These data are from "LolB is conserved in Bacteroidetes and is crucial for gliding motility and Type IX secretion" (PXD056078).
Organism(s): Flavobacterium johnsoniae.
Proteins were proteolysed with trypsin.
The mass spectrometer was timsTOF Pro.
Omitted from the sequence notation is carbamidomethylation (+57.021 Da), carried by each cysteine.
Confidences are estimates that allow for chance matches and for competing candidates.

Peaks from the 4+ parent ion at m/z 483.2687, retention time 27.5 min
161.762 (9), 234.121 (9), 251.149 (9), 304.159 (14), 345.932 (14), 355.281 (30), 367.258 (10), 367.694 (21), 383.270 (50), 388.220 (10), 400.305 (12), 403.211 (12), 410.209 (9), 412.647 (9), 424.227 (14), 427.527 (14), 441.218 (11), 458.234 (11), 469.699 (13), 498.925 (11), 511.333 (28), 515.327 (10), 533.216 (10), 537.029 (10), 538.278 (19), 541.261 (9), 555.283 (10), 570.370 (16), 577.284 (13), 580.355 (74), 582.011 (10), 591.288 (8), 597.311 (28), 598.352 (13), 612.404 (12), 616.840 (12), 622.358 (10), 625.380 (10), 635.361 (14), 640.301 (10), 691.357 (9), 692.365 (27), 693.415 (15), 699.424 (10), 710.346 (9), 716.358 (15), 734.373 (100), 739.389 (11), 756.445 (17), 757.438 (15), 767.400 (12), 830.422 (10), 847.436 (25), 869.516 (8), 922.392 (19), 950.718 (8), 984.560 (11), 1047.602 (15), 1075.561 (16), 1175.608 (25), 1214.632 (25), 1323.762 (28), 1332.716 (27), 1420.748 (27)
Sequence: RIIQSTGVEVIHLGHDR (confidence 0.99)
Modifications: none
Formula: C83H140N28O25
Theoretical neutral mass: 1929.0544 Da
Error: -4.5 ppm
Source protein: Fused isobutyryl-CoA mutase (icmF, A0A1J7CIH4)
Protein positions: 34-50
Organism: Flavobacterium johnsoniae
Observed mass: 1929.046 Da
Order not fixed by the main ion series: R1-I3, L13-R17
Fragment assignments: 251.149 int(IH); 355.281 a3; 367.694 y6++; 383.270 b3; 424.227 y7++; 511.333 b4; 538.278 y9++; 580.355 b5-H2O; 597.311 y5; 699.424 b6; 716.358 y6-H2O; 734.373 y6; 756.445 b7; 830.422 y7-NH3; 984.560 b9; 1075.561 y9; 1214.632 y11-NH3; 1332.716 y12